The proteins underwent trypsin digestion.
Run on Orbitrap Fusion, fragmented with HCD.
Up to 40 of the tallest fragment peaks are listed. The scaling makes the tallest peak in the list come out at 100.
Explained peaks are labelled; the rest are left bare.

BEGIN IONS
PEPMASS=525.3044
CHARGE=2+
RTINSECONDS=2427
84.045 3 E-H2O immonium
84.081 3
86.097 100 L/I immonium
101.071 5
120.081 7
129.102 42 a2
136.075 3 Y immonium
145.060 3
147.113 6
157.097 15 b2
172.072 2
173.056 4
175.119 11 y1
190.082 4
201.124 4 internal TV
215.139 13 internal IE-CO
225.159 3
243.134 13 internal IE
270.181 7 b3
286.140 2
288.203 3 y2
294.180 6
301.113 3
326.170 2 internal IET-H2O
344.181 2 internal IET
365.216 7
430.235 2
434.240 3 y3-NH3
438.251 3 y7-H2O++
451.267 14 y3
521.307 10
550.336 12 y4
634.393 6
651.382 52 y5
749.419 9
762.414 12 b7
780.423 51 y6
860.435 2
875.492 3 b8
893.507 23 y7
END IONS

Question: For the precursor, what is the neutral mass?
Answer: The calculation (m/z − 1.00728) × 2 returns 1048.594 Da.

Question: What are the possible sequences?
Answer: GVIETVYLR 99%

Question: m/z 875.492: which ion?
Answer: At m/z 875.492: b8, corresponding to the first 8 residues (GVIETVYL), charge 1+.

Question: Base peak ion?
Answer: The peak at m/z 86.097 is assigned to L/I immonium, which represents the immonium ion of leucine or isoleucine.

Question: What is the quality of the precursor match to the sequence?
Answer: Calculation gives m/z 525.3031, hence an error of +2.4 ppm.